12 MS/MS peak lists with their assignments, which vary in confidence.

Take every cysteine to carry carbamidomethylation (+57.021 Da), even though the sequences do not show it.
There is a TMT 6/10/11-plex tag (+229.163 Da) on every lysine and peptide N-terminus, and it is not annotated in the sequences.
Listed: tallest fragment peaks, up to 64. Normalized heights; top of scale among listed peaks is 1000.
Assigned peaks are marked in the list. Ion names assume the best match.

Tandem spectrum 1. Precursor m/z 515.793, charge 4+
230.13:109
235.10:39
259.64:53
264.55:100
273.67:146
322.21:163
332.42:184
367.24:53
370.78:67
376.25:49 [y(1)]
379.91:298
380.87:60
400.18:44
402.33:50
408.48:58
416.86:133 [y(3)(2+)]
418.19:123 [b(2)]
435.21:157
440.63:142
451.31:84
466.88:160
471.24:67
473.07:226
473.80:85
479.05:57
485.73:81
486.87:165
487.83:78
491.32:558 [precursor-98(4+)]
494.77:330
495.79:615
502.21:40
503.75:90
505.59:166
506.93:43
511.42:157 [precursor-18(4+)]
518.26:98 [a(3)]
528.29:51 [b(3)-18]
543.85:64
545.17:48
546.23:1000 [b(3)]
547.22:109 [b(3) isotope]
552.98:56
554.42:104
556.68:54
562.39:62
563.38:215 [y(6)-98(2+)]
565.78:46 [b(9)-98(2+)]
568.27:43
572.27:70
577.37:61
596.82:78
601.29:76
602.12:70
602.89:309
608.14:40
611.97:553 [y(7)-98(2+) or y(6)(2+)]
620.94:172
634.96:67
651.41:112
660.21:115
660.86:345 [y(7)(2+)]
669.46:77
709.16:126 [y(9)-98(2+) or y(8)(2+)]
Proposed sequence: STQPPPHSS(ph)VKK, 80%; STQPPPHS(ph)SVKK, 20%
Species: Homo sapiens

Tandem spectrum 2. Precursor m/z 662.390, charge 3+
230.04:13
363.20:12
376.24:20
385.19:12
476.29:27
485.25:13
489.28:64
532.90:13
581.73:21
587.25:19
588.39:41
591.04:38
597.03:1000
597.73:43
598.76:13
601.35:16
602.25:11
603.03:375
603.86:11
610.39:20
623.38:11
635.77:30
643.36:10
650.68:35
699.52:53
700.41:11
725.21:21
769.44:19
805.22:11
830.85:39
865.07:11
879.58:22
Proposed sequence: no peptide assigned

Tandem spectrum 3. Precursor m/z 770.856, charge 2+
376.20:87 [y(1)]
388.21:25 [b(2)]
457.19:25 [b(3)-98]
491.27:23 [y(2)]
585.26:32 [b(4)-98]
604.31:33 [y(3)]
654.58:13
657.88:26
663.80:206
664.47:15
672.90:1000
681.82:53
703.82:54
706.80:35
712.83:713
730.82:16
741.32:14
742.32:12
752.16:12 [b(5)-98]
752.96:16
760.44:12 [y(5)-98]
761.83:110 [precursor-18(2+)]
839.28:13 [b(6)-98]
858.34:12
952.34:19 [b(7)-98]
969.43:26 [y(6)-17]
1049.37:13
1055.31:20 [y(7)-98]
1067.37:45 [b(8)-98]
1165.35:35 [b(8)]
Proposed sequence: SAS(ph)QS(ph)SLDK, 45%; SAS(ph)QSS(ph)LDK, 40%
Species: Homo sapiens

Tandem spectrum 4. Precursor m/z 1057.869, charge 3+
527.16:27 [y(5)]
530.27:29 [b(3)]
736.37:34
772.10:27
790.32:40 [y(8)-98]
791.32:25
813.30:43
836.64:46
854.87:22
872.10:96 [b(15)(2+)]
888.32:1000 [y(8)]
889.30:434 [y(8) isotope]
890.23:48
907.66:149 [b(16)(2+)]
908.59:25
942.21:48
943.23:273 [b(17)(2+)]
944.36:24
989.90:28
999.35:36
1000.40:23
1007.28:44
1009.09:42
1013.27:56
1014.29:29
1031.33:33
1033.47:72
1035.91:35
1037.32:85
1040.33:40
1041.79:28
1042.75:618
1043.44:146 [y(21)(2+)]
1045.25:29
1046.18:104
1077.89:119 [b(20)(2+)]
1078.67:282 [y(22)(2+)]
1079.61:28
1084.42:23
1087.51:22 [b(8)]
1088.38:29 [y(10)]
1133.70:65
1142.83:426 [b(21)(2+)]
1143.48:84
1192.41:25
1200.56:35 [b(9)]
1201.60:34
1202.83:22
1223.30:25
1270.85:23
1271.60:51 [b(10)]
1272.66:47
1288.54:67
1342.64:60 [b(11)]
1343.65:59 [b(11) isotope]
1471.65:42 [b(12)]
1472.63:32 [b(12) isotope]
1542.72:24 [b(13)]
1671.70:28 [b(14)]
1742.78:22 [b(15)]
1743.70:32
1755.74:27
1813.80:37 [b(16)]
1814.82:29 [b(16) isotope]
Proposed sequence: QATPLLYALAAEAEAAAQAAEPPS(ph)PPASR, 90%; QATPLLYALAAEAEAAAQAAEPPSPPAS(ph)R, 5%
Modified residues: phosphorylation on S24
Monoisotopic mass: 3170.5852 Da
Species: Homo sapiens
Order taken from the database: Q1-T3, P4-Y7, Q18-A19, P22-S24, P25-R29

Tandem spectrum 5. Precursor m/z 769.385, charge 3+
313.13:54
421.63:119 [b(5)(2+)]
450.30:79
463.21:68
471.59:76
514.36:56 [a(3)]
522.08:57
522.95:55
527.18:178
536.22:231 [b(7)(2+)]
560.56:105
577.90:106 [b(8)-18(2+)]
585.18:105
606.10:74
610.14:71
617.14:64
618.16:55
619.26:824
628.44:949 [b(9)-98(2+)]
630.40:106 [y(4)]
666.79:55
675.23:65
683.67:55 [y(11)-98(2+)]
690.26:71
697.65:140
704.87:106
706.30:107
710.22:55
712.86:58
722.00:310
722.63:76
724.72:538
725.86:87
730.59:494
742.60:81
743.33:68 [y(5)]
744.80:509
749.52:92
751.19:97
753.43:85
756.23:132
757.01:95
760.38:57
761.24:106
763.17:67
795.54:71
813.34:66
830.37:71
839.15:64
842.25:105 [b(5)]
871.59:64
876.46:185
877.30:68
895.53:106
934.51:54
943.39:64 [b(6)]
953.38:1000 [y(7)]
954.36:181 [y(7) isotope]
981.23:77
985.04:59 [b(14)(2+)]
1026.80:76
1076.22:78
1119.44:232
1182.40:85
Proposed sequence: LQAYHTQTT(ph)PLIEYYR, 70%; LQAYHTQT(ph)TPLIEYYR, 20%
Species: Homo sapiens

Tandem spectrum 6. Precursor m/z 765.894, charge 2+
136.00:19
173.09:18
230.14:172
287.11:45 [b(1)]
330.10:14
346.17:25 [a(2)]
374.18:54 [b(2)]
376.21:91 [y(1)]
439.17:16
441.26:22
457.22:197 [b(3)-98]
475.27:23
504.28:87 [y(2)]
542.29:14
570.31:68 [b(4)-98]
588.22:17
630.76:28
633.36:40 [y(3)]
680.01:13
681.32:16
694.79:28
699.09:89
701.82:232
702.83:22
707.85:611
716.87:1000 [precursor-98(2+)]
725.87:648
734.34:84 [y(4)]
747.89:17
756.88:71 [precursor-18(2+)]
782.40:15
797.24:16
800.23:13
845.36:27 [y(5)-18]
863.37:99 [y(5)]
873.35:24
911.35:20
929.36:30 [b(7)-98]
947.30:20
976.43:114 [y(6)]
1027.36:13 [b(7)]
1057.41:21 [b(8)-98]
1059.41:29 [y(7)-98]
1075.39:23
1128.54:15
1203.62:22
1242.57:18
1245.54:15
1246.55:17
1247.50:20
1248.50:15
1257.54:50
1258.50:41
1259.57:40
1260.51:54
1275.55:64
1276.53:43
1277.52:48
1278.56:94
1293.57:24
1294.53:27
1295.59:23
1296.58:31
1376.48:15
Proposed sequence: GST(ph)IETEQK, 95%
Modified residues: phosphorylation on T3
Monoisotopic mass: 1529.7744 Da
Species: Homo sapiens
Order taken from the database: none

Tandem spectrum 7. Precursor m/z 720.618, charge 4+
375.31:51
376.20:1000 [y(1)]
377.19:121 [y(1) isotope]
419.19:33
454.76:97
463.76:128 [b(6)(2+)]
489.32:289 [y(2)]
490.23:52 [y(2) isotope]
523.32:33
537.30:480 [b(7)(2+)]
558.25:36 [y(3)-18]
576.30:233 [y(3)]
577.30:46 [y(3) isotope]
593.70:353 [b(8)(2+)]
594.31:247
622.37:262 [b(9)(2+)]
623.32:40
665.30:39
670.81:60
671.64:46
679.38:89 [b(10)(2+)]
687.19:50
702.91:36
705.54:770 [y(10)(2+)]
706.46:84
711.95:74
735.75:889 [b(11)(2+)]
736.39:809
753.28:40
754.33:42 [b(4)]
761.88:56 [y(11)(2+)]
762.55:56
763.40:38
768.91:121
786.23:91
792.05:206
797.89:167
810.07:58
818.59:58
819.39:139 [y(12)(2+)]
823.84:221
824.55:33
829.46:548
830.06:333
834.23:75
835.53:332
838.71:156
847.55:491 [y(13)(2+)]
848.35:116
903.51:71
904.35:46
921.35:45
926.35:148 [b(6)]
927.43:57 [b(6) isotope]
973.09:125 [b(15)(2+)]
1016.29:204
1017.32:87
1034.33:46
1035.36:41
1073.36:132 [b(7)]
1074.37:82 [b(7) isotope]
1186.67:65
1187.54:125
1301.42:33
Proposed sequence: SPPY(ph)TAFLGNLPYDVTEESIK, 50%; S(ph)PPYTAFLGNLPYDVTEESIK, 45%
Species: Homo sapiens

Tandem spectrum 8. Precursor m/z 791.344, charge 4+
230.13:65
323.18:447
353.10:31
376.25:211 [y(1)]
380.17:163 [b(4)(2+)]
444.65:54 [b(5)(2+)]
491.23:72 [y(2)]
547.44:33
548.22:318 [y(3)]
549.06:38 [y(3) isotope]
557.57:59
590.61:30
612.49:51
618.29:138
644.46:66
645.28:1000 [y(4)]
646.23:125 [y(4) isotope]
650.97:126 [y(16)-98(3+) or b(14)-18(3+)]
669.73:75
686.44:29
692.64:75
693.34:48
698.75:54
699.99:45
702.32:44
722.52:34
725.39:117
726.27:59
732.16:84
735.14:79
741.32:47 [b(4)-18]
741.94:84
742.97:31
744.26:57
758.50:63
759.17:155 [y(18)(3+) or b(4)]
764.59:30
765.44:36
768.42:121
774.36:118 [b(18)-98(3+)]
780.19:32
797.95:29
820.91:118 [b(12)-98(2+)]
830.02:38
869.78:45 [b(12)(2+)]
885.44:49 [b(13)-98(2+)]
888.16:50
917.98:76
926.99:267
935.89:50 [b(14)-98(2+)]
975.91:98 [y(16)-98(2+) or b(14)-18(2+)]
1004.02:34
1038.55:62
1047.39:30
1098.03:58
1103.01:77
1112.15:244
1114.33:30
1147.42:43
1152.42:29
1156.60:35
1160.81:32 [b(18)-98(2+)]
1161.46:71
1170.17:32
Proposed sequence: REEDEPEERS(ph)GDETPGS(ph)EVPGDK, 75%; REEDEPEERS(ph)GDET(ph)PGSEVPGDK, 20%
Species: Homo sapiens

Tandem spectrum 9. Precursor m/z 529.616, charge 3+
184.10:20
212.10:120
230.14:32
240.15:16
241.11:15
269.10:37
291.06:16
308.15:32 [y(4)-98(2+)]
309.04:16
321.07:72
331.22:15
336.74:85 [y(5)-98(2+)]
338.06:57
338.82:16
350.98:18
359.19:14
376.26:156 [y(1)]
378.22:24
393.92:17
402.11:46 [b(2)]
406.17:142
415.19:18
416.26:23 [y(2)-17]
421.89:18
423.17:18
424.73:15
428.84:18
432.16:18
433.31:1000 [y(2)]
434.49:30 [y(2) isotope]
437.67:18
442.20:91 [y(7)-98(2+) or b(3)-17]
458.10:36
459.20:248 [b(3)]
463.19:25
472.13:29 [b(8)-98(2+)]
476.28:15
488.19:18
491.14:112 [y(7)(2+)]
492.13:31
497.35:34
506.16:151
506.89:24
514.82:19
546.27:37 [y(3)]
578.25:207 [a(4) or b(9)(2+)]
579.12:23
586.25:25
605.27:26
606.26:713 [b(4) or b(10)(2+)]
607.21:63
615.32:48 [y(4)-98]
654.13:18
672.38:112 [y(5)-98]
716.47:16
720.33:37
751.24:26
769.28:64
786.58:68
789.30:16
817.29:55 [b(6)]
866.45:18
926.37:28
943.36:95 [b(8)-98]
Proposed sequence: TAGFPNGS(ph)LGK, 99%
Modified residues: phosphorylation on S8
Monoisotopic mass: 1585.8271 Da
Species: Homo sapiens
Order taken from the database: T1-A2, P5-N6, G7-S8

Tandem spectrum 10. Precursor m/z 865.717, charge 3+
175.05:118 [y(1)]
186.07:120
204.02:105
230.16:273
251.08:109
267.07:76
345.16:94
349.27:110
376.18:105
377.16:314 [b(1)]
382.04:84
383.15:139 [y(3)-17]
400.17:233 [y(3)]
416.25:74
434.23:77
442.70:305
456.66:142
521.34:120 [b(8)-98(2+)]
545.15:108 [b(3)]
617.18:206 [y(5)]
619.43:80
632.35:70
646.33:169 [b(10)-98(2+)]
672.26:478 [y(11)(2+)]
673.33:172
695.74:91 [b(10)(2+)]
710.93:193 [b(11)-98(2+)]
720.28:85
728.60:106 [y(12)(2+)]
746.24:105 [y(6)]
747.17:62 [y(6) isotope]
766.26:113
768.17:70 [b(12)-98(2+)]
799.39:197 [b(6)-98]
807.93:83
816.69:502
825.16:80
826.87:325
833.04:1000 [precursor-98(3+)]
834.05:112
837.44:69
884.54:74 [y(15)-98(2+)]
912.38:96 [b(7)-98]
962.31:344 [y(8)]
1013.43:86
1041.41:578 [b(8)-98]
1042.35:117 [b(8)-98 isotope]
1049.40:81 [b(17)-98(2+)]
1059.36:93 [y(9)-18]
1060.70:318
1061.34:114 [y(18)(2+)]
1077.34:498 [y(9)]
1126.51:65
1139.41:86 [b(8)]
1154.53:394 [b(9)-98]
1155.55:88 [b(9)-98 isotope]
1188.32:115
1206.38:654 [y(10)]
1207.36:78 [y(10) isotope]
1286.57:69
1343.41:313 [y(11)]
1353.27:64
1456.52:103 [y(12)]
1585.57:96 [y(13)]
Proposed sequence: FPAQGS(ph)IEIHEDSEEGCPQR, 99%
Modified residues: phosphorylation on S6
Monoisotopic mass: 2594.1311 Da
Species: Homo sapiens
Order taken from the database: Q4-I7, S13-E14, G16-C17, P18-Q19

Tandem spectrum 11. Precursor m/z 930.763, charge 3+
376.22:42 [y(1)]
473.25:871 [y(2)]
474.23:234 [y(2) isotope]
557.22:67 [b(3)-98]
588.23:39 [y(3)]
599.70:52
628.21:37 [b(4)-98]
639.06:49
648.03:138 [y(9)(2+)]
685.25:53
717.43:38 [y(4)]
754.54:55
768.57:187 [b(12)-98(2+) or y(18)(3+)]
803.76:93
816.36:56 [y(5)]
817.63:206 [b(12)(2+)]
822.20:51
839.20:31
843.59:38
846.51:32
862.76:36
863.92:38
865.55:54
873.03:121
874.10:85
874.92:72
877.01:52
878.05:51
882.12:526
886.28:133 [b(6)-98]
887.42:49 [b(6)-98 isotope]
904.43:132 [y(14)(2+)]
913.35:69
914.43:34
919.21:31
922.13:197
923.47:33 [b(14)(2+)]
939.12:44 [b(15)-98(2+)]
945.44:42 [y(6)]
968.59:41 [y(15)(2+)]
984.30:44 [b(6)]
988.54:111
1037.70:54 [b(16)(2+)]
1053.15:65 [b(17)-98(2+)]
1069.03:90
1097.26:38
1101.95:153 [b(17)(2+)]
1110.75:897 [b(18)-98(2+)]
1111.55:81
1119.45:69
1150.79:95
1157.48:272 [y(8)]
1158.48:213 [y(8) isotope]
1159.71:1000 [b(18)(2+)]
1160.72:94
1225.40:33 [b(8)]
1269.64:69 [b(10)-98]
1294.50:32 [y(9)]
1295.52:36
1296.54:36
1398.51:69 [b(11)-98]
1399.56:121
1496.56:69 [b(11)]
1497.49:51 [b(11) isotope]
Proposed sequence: EES(ph)AEELQAAEHPDEVEDPK, 99%
Modified residues: phosphorylation on S3
Monoisotopic mass: 2789.2686 Da
Species: Homo sapiens
Order taken from the database: E1-E5, L7-Q8, A9-E11, P13-D14

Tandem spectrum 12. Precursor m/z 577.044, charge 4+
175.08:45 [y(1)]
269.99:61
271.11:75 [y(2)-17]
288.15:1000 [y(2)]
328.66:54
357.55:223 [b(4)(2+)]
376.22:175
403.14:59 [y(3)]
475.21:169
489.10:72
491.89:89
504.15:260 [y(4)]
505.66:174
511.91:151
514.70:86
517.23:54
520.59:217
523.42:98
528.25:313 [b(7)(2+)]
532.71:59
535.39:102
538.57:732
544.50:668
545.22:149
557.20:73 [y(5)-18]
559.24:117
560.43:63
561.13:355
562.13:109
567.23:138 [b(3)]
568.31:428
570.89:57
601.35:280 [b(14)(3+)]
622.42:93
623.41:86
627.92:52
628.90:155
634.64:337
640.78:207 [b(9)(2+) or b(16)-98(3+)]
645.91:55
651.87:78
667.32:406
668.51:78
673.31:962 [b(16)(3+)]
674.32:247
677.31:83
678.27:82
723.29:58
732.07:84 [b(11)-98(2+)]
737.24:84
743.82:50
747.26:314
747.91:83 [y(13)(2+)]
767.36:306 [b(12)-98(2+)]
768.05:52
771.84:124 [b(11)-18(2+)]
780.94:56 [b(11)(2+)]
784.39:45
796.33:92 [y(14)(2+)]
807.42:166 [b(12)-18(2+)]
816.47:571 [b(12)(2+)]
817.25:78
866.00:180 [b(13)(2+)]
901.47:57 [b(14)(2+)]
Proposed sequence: ISHM(ox)PSRPELS(ph)AVATDLR, 95%
Modified residues: oxidation on M4 and phosphorylation on S11
Monoisotopic mass: 2304.1500 Da
Species: Homo sapiens
Order taken from the database: I1-H3, S6-R7, P8-S11

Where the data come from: Sample origin: Homo sapiens. Note that the instrument was Orbitrap Fusion. Fragment masses are of low resolution, good to about 0.5 m/z.